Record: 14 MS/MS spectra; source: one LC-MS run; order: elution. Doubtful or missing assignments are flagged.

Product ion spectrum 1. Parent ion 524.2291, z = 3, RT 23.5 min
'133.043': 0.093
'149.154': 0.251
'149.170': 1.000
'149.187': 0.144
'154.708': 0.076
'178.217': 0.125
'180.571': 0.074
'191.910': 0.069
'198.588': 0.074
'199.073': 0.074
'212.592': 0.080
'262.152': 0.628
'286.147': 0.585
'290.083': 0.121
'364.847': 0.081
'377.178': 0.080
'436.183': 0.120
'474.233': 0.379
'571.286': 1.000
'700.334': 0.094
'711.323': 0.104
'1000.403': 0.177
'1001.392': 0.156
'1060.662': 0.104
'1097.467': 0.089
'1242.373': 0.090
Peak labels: {"y2 +SR": 262.152, "y3 +D": 377.178, "y4 +P": 474.233, "y5 +P": 571.286, "y5++": 286.147, "y6 +E": 700.334, "b5": 711.323, "b6++ +C(cam)": 436.183, "b7 +E": 1000.403, "b8 +P": 1097.467, "internal EC(cam)": 290.083, "immonium C(cam)": 133.043}
Match: KHW(ox)NEC(cam)EPPDSR - moderate or KH(ox)WNEC(cam)EPPDSR - very low
The fragments leave the site open.

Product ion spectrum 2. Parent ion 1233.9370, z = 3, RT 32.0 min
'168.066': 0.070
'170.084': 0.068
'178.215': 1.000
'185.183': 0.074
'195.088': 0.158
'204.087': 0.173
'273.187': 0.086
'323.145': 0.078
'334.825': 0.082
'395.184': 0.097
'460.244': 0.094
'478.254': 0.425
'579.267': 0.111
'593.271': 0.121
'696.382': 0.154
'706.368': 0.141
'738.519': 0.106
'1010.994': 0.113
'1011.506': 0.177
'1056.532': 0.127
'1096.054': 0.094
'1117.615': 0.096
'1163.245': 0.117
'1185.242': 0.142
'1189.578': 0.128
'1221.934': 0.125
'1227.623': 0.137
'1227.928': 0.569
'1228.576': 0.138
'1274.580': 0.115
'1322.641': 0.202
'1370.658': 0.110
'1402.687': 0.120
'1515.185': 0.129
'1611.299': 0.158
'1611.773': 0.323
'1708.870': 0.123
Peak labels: {"y4": 478.254, "y5 +D": 593.271, "y6 +L": 706.368, "y10": 1056.532, "b2 +GH": 195.088, "b3 +Q": 323.145, "b5 +QQ": 579.267, "b12": 1274.580, "b13 +K": 1402.687, "b18++": 1010.994, "b21++ +DLE": 1189.578, "b29++": 1611.299, "y4-H2O": 460.244, "b25-NH3++": 1370.658, "p-NH3+++": 1227.928}
Match: GHQQQHGLGHGHKFKLDDDLEHQGGHVLDHGHK picked at isotope +1 - high

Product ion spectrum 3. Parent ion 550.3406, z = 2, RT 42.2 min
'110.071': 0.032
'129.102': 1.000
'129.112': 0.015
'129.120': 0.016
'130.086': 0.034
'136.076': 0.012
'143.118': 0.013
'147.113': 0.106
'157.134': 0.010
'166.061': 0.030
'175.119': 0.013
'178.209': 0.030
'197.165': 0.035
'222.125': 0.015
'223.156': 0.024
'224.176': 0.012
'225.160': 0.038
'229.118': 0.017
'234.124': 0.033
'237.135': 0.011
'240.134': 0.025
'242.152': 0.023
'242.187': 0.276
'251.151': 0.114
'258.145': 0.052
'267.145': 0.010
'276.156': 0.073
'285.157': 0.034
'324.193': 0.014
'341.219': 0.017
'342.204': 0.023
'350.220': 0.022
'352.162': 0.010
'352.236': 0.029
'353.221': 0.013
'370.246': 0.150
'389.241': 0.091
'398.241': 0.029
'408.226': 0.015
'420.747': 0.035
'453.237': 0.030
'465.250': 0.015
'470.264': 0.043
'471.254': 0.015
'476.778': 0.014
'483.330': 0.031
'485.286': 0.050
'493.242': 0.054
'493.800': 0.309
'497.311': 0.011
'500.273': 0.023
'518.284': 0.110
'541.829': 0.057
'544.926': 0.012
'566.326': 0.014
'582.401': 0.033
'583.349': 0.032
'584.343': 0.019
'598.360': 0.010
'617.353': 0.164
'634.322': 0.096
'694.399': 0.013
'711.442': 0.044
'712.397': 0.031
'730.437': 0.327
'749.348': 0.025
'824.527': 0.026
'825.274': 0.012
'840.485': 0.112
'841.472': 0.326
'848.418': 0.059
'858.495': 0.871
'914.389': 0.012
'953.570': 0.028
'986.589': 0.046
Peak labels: {"y1 +K": 147.113, "y3 +EI": 389.241, "y7": 858.495, "y8 +K": 986.589, "y8++": 493.800, "b2 +LK": 242.187, "b5 +NEL": 598.360, "b6 +L": 711.442, "b7 +E": 840.485, "b7++": 420.747, "b8 +I": 953.570, "y1-H2O": 129.102, "y1-NH3": 130.086, "y7-NH3": 841.472, "y8-NH3++": 485.286, "b2-H2O": 224.176, "b2-NH3": 225.160, "p-NH3++": 541.829, "internal NELL": 470.264}
Match: LKNELLEIK - moderate

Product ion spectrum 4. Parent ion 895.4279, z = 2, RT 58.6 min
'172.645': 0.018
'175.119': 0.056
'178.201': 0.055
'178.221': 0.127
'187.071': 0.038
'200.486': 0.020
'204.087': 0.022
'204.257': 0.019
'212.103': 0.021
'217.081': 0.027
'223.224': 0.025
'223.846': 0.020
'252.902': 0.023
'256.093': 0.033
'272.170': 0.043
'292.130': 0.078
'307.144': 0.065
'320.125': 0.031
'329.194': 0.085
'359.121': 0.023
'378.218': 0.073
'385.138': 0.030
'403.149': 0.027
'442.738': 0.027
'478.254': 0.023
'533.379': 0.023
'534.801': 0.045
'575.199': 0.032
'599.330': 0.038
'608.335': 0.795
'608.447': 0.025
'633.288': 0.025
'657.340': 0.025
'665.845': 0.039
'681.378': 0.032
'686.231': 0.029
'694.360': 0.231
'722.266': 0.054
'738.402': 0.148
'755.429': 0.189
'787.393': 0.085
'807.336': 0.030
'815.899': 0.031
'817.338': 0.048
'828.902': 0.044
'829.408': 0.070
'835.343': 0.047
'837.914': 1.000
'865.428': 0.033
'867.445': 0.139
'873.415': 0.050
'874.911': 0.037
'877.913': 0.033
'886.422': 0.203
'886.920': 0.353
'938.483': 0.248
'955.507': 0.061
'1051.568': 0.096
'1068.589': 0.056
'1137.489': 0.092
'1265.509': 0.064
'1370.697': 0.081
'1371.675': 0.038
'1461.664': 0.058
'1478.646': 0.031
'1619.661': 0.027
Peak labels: {"y1 +R": 175.119, "y2 +P": 272.170, "y3 +G": 329.194, "y8": 755.429, "y9++ +E": 442.738, "y10 +A": 955.507, "y10++": 478.254, "y11 +L": 1068.589, "y11++": 534.801, "y12++ +F": 608.335, "y13++ +D": 665.845, "y14++ +G": 694.360, "y16++ +GE": 787.393, "y17++ +T": 837.914, "b2 +DT": 217.081, "b4 +GE": 403.149, "b6 +GD": 575.199, "b7 +F": 722.266, "b8 +L": 835.343, "b15": 1461.664, "y7-NH3": 681.378, "y8-NH3": 738.402, "y9-NH3": 867.445, "y10-NH3": 938.483, "y11-NH3": 1051.568, "y12-H2O++": 599.330, "y13-NH3++": 657.340, "y14-NH3": 1370.697, "y17-H2O++": 828.902, "y17-NH3++": 829.408, "b3-H2O": 256.093, "b4-H2O": 385.138, "b8-H2O": 817.338, "p-H2O++": 886.422, "p-NH3++": 886.920, "internal GE": 187.071, "internal GDF": 320.125, "internal GEGD": 359.121}
Match: DTGEGDFLAEGGGVRGPR - very high
Precursor mass error: +1.2 ppm; Peptide ends: one end was not made by the enzyme

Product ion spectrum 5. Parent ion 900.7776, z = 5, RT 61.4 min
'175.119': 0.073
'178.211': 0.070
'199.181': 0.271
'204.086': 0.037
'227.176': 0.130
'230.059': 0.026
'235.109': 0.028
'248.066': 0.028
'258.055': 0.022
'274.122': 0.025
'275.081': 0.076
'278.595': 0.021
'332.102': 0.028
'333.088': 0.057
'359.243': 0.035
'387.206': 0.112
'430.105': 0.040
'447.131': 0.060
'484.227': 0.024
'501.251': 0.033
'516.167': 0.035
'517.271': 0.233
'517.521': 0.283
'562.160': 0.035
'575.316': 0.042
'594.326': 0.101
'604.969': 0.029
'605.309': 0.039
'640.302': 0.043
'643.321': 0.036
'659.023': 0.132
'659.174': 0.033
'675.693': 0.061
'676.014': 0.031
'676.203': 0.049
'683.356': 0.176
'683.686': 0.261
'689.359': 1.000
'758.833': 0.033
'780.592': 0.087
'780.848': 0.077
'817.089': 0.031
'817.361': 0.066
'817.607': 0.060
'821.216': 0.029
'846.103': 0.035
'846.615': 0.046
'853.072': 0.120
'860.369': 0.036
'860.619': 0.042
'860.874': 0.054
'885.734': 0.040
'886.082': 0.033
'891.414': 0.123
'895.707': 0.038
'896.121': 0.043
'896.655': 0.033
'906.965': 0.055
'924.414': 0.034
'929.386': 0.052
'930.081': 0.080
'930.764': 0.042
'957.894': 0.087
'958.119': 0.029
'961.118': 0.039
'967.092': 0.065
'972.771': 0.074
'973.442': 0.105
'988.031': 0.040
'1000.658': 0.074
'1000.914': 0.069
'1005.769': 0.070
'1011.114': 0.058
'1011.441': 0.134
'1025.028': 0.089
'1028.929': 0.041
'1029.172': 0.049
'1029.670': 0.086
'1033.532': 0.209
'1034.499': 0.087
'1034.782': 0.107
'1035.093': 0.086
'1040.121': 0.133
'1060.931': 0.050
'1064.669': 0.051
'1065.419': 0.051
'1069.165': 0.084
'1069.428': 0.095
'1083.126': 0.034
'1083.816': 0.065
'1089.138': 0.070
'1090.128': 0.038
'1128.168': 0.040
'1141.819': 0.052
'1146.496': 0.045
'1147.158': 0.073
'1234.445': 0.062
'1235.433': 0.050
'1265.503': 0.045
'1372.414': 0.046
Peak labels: {"y1 +R": 175.119, "y3 +LA": 359.243, "y5 +SE": 575.316, "y10++": 594.326, "y15++": 906.965, "y15+++": 604.969, "y17++ +PR": 1033.532, "y17+++": 689.359, "y21+++": 853.072, "y22+++ +D": 891.414, "y24+++ +ED": 972.771, "y25+++ +D": 1011.114, "y26+++ +S": 1040.121, "y27+++ +F": 1089.138, "y29+++ +GD": 1146.496, "b2 +LL": 227.176, "b3 +C(cam)": 387.206, "b4 +N": 501.251, "b11": 1234.445, "y11-NH3++": 643.321, "y17-NH3++": 1025.028, "b4-NH3": 484.227, "a2": 199.181, "internal C(cam)NG": 332.102, "internal DC(cam)G": 333.088, "internal C(cam)NGD": 447.131, "y15+++ isotope": 605.309, "y25+++ isotope": 1011.441}
Match: LLC(cam)NGDNDC(cam)GDFSDEDDC(cam)ESDPRPPC(cam)RDRVVEESELAR picked at isotope +1 - high

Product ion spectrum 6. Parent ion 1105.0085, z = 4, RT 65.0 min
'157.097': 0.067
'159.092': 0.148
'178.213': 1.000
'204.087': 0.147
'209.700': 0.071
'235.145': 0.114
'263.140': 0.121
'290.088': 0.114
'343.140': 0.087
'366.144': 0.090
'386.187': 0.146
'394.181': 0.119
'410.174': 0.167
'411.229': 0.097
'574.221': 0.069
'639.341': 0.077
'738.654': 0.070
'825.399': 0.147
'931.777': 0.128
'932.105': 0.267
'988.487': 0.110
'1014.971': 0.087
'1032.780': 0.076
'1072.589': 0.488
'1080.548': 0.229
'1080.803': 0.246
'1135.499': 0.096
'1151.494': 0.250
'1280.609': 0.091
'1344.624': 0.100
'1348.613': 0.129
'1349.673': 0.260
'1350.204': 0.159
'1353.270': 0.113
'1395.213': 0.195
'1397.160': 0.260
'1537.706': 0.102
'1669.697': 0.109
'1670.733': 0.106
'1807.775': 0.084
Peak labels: {"y3 +TYK": 411.229, "y5 +EV": 639.341, "y7 +GE": 825.399, "y14": 1669.697, "y20++": 1135.499, "y24++": 1348.613, "y25++ +P": 1397.160, "y25+++": 931.777, "b10": 1151.494, "b3-H2O": 343.140, "internal PC(cam)K": 386.187, "immonium W": 159.092, "y25+++ isotope": 932.105}
Match: WSSPPHC(cam)EGLPC(cam)KSPPEISHGVVAHTSDSYQYGEEVTYK picked at isotope +1 - low

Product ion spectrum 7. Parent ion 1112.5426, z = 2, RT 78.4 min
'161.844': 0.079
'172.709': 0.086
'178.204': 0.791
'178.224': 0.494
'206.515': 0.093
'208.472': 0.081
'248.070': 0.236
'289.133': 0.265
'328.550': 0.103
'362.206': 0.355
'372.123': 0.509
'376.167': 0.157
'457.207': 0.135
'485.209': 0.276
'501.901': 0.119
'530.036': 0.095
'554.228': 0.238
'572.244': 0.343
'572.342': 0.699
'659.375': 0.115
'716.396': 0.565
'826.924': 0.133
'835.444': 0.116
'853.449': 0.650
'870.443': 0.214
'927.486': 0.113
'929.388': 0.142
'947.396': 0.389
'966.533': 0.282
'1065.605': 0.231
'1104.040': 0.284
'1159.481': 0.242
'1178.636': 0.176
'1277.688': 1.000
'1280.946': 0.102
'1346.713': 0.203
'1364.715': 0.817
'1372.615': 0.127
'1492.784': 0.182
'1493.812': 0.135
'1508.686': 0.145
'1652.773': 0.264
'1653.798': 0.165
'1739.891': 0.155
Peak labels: {"y3 +SQK": 362.206, "y5 +PI": 572.342, "y6 +S": 659.375, "y7 +G": 716.396, "y8 +H": 853.449, "y9 +I": 966.533, "y10 +V": 1065.605, "y12 +PD": 1277.688, "y13 +S": 1364.715, "y15++ +C(cam)K": 826.924, "y16 +S": 1739.891, "y16++": 870.443, "b3 +C(pyrocam)VE": 372.123, "b4 +I": 485.209, "b5 +S": 572.244, "b8 +C(cam)KS": 947.396, "b10 +PD": 1159.481, "b13 +VIH": 1508.686, "b15 +GS": 1652.773, "y8-H2O": 835.444, "y13-H2O": 1346.713, "b5-H2O": 554.228, "b8-H2O": 929.388, "p-NH3++": 1104.040, "internal SC(cam)": 248.070, "internal C(cam)K": 289.133, "internal SC(cam)K": 376.167}
Match: C(pyrocam)VEISC(cam)KSPDVIHGSPISQK - moderate

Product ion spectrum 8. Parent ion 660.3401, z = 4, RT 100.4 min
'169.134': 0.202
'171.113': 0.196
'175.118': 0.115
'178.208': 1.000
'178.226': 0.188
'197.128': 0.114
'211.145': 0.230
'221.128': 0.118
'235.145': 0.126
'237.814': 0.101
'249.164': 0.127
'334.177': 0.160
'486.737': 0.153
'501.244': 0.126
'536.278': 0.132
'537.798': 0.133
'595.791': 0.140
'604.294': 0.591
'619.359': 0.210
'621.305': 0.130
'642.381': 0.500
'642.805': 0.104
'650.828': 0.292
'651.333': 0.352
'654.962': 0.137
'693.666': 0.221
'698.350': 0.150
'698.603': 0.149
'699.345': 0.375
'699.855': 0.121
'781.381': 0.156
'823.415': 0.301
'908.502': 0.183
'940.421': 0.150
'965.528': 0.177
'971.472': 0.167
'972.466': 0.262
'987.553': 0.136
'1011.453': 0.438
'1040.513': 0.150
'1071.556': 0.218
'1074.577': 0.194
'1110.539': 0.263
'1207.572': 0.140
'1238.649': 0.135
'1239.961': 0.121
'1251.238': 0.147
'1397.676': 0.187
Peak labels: {"y9": 987.553, "y10 +S": 1074.577, "y10++": 537.798, "y12 +C(cam)Y": 1397.676, "y12++": 699.345, "y17++": 971.472, "y18+++ +H": 693.666, "y21+++ +YLI": 823.415, "b2 +GL": 171.113, "b3 +Y": 334.177, "b9": 965.528}
Match: GLYLIHGPNLYC(cam)YSDVEKLNAAK - high
Precursor mass error: +2.0 ppm; Peptide ends: one end was not made by the enzyme

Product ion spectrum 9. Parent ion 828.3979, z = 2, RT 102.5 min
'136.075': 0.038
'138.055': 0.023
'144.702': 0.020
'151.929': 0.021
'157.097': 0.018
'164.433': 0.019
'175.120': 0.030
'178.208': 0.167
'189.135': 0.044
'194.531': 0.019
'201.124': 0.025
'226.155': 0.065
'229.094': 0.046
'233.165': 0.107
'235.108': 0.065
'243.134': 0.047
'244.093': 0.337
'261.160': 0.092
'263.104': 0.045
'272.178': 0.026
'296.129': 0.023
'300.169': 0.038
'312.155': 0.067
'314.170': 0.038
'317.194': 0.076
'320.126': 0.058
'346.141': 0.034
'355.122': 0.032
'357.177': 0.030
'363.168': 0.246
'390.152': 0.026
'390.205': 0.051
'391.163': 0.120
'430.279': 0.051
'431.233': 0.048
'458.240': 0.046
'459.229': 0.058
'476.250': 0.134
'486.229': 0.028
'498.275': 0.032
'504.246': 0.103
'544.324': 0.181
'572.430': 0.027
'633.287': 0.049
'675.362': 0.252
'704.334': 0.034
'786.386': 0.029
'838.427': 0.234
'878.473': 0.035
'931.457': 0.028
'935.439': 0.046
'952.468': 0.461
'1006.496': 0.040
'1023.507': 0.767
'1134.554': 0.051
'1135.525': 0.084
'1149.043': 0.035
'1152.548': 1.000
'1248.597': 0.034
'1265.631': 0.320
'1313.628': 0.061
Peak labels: {"y1 +R(me)": 189.135, "y2 +Q": 317.194, "y3 +L": 430.279, "y4 +N": 544.324, "y5 +M": 675.362, "y6 +Y": 838.427, "y7 +N": 952.468, "y8 +A": 1023.507, "y9 +E": 1152.548, "y10 +L": 1265.631, "b3 +AGD": 244.093, "b4 +F": 391.163, "b5 +L": 504.246, "b6 +E": 633.287, "b7 +A": 704.334, "y2-NH3": 300.169, "y7-NH3": 935.439, "y9-NH3": 1135.525, "y10-NH3": 1248.597, "a4": 363.168, "a5": 476.250, "internal FL-CO": 233.165, "internal DF-CO": 235.108, "internal LE": 243.134, "internal FL": 261.160, "internal DF": 263.104, "internal LEA": 314.170, "internal GDF": 320.126, "internal FLE": 390.205, "immonium Y": 136.075}
Match: AGDFLEANYMNLQR(me) - high
Precursor mass error: +2.4 ppm

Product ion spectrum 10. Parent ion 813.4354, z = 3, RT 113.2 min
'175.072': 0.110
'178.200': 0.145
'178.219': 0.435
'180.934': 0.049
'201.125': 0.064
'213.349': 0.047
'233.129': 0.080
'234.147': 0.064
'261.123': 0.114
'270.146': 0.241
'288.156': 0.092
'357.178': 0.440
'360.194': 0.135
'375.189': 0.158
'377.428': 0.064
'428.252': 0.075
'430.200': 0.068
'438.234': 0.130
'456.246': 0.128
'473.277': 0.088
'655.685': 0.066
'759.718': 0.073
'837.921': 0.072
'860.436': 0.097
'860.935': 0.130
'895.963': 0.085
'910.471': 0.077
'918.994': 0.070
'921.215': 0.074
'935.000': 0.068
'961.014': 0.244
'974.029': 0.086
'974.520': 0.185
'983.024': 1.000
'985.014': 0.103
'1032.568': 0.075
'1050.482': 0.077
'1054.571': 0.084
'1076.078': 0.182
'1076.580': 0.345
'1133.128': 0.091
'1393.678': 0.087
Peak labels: {"y17++": 983.024, "y18++ +V": 1032.568, "y19++ +S": 1076.078, "b2 +SS": 175.072, "b3 +L": 288.156, "b4 +S": 375.189, "y17-NH3++": 974.520, "b3-H2O": 270.146, "b4-H2O": 357.178, "b5-H2O": 456.246, "internal SL": 201.125, "internal PY-CO": 233.129, "internal PY": 261.123, "internal VPY": 360.194, "internal PYVI": 473.277, "y19++ isotope": 1076.580}
Match: SSLSVPYVIVPLKTGQQEVEVK + a calcium ion in place of two protons (+37.947 Da) (site open) - low

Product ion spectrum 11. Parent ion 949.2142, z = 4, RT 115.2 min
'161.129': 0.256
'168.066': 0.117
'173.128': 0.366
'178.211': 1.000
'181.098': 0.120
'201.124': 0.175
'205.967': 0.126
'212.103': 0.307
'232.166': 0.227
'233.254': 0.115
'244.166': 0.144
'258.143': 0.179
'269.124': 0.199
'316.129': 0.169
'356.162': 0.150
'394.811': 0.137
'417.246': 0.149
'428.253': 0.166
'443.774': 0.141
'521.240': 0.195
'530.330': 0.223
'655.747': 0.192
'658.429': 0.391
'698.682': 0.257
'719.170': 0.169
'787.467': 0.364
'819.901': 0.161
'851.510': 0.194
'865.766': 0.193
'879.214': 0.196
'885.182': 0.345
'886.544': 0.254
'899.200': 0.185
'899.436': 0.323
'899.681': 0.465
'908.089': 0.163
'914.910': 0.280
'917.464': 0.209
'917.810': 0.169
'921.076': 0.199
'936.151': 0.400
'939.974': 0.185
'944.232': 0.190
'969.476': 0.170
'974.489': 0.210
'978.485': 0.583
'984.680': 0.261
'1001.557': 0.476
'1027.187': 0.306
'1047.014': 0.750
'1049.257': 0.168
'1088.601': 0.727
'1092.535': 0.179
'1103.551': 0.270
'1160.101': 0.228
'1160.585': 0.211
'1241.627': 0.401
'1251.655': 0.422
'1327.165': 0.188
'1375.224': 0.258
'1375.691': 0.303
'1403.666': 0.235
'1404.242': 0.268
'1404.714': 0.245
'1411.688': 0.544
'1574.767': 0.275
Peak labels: -
Match: unidentified

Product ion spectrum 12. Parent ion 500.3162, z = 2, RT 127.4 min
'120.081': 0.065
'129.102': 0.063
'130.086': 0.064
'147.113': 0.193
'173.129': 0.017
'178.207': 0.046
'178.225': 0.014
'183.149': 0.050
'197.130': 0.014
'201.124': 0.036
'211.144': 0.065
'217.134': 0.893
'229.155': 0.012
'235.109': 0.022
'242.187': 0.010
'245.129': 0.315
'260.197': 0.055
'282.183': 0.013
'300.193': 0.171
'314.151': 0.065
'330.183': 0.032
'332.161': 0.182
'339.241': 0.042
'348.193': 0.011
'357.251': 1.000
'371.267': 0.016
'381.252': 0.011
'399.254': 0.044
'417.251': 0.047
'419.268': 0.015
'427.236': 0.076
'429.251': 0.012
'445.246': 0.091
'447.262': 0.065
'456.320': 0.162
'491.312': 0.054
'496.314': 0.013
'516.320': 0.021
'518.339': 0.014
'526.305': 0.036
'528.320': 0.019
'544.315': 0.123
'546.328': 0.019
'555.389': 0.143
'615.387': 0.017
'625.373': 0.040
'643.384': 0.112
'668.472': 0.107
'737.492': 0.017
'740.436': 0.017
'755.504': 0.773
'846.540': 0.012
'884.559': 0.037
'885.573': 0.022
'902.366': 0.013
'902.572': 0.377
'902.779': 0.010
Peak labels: {"y1 +K": 147.113, "y2 +L": 260.197, "y3 +P": 357.251, "y4 +V": 456.320, "y5 +V": 555.389, "y6 +I": 668.472, "y7 +S": 755.504, "y8 +F": 902.572, "b2 +PF": 245.129, "b3 +S": 332.161, "b4 +I": 445.246, "b5 +V": 544.315, "b6 +V": 643.384, "b7 +P": 740.436, "y1-H2O": 129.102, "y1-NH3": 130.086, "y2-H2O": 242.187, "y3-H2O": 339.241, "y7-H2O": 737.492, "y8-H2O": 884.559, "b3-H2O": 314.151, "b4-H2O": 427.236, "b5-H2O": 526.305, "b6-H2O": 625.373, "a2": 217.134, "a4": 417.251, "a5": 516.320, "a6": 615.387, "p-H2O++": 491.312, "internal SI-CO": 173.129, "internal PL-CO": 183.149, "internal VP": 197.130, "internal SI": 201.124, "internal PL": 211.144, "internal FS": 235.109, "internal SIV-H2O": 282.183, "internal SIV": 300.193, "internal FSI-H2O": 330.183, "internal FSI": 348.193, "internal FSIV": 447.262, "immonium F": 120.081}
Match: PFSIVVPLK - very high
Precursor mass error: +1.4 ppm; Peptide ends: one end was not made by the enzyme

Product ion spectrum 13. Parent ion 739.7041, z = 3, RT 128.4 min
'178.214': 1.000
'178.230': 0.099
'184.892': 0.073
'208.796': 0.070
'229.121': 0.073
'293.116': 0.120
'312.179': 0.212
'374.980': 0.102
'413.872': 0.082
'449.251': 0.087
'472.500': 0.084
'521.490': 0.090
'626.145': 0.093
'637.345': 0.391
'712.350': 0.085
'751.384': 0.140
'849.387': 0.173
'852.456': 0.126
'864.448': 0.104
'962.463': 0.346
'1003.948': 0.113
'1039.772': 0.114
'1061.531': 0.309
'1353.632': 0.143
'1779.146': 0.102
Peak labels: {"y2 +HR": 312.179, "y5 +PLD": 637.345, "y6 +N": 751.384, "y14++": 864.448, "b8": 849.387, "b9 +L": 962.463, "b10 +V": 1061.531, "b12 +YE": 1353.632, "internal LD": 229.121, "internal YE": 293.116}
Match: (pyro)-EGAIHTEELVYELNPLDHR - very low

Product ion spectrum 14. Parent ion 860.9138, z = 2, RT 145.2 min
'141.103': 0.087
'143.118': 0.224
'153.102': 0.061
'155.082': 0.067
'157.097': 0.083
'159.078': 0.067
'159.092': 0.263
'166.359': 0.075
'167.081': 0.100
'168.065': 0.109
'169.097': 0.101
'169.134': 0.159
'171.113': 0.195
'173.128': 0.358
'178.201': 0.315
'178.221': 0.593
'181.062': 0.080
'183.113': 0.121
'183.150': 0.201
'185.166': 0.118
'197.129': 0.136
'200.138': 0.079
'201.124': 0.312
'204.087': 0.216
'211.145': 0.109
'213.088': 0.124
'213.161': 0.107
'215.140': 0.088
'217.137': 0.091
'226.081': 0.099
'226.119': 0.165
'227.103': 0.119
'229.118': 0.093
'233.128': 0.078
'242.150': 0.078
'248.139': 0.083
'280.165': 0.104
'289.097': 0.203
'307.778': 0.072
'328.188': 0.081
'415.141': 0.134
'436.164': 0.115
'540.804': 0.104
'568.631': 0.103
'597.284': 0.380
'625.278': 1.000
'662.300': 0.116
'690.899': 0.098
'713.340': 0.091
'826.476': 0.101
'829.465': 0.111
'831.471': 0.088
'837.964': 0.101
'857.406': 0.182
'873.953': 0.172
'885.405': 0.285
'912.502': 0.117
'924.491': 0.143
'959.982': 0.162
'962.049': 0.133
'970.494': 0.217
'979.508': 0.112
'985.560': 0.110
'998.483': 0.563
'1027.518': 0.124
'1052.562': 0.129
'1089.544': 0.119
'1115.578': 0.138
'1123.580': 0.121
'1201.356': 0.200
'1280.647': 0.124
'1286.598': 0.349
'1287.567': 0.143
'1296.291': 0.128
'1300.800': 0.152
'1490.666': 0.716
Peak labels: {"b3 +C(pyrocam)RD": 415.141, "b5 +PL": 625.278, "b7 +PY": 885.405, "b8 +I": 998.483, "b12": 1490.666, "y2-H2O": 213.161, "a5": 597.284, "a7": 857.406, "a8": 970.494, "internal C(cam)QF": 436.164, "internal PYIC(cam)Q": 662.300}
Match: C(pyrocam)RDPLPYIC(cam)QFGIV - low

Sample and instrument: Sample: Macaca mulatta. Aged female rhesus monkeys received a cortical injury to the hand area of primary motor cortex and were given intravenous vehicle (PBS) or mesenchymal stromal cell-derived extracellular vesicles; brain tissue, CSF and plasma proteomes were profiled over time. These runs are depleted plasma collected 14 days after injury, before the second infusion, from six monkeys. High Select depletion of abundant plasma proteins, detergent-cocktail extraction, precipitation and on-pellet trypsin digestion (SEPOD); nano-LC on 65 cm CSH C18 column, 180 min gradient, Orbitrap Fusion Lumos DDA, 240k MS1, HCD MS2 in Orbitrap. Recorded for this sample: material: depleted plasma; health: cortical injury of primary motor cortex; time: 14 days after injury (before second infusion). The proteins were cleaved with trypsin. The instrument in this experiment was Orbitrap Fusion Lumos; ions were fragmented by HCD.